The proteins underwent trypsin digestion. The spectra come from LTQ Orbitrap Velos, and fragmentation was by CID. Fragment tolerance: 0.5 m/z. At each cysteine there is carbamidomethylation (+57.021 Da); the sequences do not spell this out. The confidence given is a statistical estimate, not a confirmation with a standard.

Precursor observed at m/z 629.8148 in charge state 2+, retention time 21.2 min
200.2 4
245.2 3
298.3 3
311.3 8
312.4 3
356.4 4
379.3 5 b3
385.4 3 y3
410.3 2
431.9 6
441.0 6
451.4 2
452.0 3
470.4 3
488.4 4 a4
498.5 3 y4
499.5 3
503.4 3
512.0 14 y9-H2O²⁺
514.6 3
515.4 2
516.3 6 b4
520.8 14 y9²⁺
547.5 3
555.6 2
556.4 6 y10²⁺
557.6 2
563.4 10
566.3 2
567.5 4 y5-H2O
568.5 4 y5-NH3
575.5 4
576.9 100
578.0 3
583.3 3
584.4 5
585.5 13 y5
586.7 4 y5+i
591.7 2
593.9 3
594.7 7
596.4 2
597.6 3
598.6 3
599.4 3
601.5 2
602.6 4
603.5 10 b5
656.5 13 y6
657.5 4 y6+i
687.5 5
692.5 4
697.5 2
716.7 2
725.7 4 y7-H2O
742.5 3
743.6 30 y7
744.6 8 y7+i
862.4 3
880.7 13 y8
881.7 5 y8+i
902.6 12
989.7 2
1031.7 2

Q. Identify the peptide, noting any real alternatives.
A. FACHSASLTVR[+10.0083]
ID confidence: confident